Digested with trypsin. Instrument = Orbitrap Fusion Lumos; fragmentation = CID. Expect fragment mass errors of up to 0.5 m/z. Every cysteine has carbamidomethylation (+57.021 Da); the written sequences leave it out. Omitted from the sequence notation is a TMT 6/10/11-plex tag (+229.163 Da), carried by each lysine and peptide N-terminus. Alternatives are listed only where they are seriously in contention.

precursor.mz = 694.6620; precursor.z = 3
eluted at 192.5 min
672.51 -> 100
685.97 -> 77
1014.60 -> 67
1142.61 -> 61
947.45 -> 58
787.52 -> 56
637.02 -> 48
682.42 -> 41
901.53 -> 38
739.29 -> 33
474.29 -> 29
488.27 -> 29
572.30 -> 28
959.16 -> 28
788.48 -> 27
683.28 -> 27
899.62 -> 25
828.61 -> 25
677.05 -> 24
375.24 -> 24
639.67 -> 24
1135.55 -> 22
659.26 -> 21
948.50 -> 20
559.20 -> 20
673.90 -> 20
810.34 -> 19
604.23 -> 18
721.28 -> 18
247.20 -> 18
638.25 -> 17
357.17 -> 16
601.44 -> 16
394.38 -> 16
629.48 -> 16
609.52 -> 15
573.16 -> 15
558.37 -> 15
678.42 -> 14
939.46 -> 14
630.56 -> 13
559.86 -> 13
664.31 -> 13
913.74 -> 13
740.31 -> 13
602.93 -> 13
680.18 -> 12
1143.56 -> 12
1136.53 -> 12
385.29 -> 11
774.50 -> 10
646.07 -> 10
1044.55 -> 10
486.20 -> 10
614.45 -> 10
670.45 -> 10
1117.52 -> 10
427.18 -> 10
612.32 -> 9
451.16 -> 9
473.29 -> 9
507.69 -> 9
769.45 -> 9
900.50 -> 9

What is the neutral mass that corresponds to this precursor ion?
Neutral mass = 3 × (m/z − 1.00728) = 2080.964 Da.

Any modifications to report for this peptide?
No modification to report.

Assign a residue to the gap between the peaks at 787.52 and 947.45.
Gap of 159.93 observed, consistent with residue mass 160.03 for cysteine (C) with carbamidomethylation.

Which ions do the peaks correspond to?
427.18 -> y3 +CTF | 682.42 -> y6 +PGT | 739.29 -> y7 +G | 810.34 -> y8 +A | 939.46 -> y9 +E | 1135.55 -> y11 +PV | 601.44 -> b3 +ELE | 787.52 -> b5 +SV | 947.45 -> b6 +C | 1044.55 -> b7 +P | 572.30 -> b8++ +V | 637.02 -> b9++ +E | 672.51 -> b10++ +A | 828.61 -> b14++ | 959.16 -> b16++ +CT | 664.31 -> y6-H2O | 670.45 -> b4-H2O | 899.62 -> b15-H2O++ | 740.31 -> y7 isotope | 788.48 -> b5 isotope | 948.50 -> b6 isotope | 1136.53 -> y11 isotope

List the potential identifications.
{"ELESVCPVEAGPGTCTF": "confident"}

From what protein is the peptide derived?
2',5'-phosphodiesterase 12 (Pde12, Q6AXQ5), residues 262 to 278.